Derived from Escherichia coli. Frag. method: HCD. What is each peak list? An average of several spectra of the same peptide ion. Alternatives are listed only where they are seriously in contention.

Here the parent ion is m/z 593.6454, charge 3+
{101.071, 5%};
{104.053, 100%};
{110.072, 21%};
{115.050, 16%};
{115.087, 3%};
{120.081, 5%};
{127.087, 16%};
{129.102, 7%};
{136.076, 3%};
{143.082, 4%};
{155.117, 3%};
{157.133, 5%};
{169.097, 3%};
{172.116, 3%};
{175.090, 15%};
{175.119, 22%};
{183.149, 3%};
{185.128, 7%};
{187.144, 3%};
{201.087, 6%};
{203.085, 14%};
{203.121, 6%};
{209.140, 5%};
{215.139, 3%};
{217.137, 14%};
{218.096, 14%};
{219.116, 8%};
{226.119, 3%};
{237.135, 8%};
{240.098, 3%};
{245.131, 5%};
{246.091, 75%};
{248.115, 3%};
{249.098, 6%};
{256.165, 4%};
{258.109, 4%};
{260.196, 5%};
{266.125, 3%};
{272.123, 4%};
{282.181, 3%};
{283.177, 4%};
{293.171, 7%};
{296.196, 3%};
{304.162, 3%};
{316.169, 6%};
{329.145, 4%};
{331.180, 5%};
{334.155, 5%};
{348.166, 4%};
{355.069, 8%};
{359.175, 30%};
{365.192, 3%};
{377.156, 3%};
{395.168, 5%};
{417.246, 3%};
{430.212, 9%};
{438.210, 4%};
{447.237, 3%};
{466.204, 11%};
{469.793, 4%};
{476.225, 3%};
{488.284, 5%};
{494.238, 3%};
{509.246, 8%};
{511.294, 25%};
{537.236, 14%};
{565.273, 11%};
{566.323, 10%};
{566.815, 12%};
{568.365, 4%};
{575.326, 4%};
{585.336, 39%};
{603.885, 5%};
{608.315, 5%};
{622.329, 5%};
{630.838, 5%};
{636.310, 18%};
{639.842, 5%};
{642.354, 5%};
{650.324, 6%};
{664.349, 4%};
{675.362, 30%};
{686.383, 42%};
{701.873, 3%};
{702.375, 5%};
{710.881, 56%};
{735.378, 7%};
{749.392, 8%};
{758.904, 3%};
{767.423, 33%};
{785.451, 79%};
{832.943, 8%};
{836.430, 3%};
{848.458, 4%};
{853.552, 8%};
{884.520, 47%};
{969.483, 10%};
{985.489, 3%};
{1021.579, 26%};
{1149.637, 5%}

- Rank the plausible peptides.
  #1 (+43.01)-AMLAAEQHVVTPALER, 99%

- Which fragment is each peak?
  [(175.119, "y(1)"), (304.162, "y(2)"), (417.246, "y(3)"), (488.284, "y(4)"), (585.336, "y(5)"), (293.171, "y(5)++"), (686.383, "y(6)"), (785.451, "y(7)"), (884.520, "y(8)"), (1021.579, "y(9)"), (511.294, "y(9)++"), (1149.637, "y(10)"), (575.326, "y(10)++"), (639.842, "y(11)++"), (675.362, "y(12)++"), (710.881, "y(13)++"), (767.423, "y(14)++"), (832.943, "y(15)++"), (115.050, "b(1)"), (246.091, "b(2)"), (359.175, "b(3)"), (430.212, "b(4)"), (566.323, "y(10)-H2O++"), (566.815, "y(10)-NH3++"), (630.838, "y(11)-H2O++"), (701.873, "y(13)-H2O++"), (758.904, "y(14)-NH3++"), (218.096, "a(2)"), (331.180, "a(3)"), (115.087, "internal-AA-CO"), (143.082, "internal-AA"), (157.133, "internal-LA-CO"), (169.097, "internal-PA"), (185.128, "internal-LA"), (201.087, "internal-AE"), (209.140, "internal-HV-CO"), (217.137, "internal-ML-CO"), (237.135, "internal-HV"), (240.098, "internal-EQ-H2O"), (245.131, "internal-ML"), (256.165, "internal-LAA"), (258.109, "internal-EQ"), (266.125, "internal-QH"), (272.123, "internal-AAE"), (282.181, "internal-PAL"), (316.169, "internal-MLA"), (329.145, "internal-AEQ"), (365.192, "internal-QHV"), (377.156, "internal-EQH-H2O"), (395.168, "internal-EQH"), (466.204, "internal-AEQH"), (494.238, "internal-EQHV"), (101.071, "imm(Q)"), (104.053, "imm(M)"), (110.072, "imm(H)")]

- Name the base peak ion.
  At m/z 104.053: imm(M), corresponding to the immonium ion of methionine.